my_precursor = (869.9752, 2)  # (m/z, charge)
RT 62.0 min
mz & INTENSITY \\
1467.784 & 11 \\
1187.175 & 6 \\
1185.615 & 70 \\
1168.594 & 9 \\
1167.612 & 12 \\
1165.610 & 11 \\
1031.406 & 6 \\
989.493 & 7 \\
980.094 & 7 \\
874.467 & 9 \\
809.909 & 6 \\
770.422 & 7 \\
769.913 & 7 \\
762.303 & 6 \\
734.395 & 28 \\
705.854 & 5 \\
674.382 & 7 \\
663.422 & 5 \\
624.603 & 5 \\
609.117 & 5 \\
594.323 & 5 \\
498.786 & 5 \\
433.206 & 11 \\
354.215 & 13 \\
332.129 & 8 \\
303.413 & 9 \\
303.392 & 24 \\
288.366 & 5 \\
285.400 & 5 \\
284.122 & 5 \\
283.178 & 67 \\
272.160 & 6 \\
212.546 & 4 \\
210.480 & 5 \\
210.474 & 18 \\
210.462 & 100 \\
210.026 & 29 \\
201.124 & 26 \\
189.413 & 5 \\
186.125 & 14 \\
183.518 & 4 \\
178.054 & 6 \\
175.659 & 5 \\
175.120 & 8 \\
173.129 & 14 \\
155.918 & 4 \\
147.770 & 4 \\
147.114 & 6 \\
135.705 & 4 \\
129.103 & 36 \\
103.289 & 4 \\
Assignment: SLAPGKPVDAEIKNGDK - 99%
Mods: none
Formula: C75H127N21O26
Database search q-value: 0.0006
Protein match: Aconitate hydratase, mitochondrial (mAcon1, Q9VIE8)
Organism: Drosophila melanogaster
Observed mass: 1737.936 Da
Fragment annotation:
129.103	y1-H2O
147.114	y1
173.129	a2
201.124	b2
272.160	b3
283.178	int(PGK)
354.215	int(APGK)
433.206	y4
594.323	int(PGKPVD)
674.382	y6
734.395	y14++
769.913	y15++
874.467	y8
989.493	y9
1167.612	y11-H2O
1168.594	y11-NH3
1185.615	y11
1467.784	y14

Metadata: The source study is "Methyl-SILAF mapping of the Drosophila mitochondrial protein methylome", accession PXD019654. The sample material stems from Drosophila melanogaster. Protein digestion was performed with trypsin. Ions fragmented via HCD.